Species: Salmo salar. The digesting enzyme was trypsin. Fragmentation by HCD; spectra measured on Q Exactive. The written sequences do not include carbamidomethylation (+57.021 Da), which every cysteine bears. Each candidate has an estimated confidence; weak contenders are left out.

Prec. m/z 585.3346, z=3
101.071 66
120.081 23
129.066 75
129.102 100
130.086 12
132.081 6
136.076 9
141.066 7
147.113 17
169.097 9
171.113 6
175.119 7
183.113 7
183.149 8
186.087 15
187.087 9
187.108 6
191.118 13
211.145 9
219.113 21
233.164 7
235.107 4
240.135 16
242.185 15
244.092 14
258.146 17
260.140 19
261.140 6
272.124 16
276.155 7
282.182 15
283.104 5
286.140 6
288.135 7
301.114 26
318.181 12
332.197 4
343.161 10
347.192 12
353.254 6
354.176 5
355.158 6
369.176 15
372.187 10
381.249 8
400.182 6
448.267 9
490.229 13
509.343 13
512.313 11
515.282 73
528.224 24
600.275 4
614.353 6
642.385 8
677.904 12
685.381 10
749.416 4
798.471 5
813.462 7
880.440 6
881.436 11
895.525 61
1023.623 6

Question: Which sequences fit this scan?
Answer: GAGDVAFIKPLAVPAAEK
ID confidence: 0.99
Alternative assignments: -

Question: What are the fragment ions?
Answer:
  129.102 y1-H2O
  129.066 b2
  515.282 y5
  101.071 a2
  895.525 y9
  301.114 b4
  120.081 imm. F
  219.113 internal AF
  258.146 y5^2
  147.113 y1
  240.135 internal PAA
  272.124 internal GDV
  369.176 internal PAAE
  186.087 b3
  242.185 internal IK
  282.182 internal PLA
  244.092 internal AGD
  191.118 internal AF-CO
  318.181 internal VAF
  677.904 y13^2
  130.086 y1-NH3
  347.192 y3
  512.313 y10^2
  343.161 internal AGDV
  372.187 a5
  685.381 y7
  211.145 internal PL
  169.097 internal PA
  448.267 y9^2
  183.149 internal PL-CO
  381.249 internal PLAV
  642.385 y12^2
  276.155 y2
  813.462 y16^2
  286.140 internal DVA
  171.113 internal VA
  1023.623 y10
  614.353 y6
  400.182 b5
  283.104 b4-H2O
  798.471 y8
  332.197 internal AFI
  600.275 b7-H2O

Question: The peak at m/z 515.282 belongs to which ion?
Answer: Peak at m/z 515.282, assigned y5: the last 5 residues (PAAEK), charge 1+.

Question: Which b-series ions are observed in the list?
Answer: b2, b3, b4 and b5.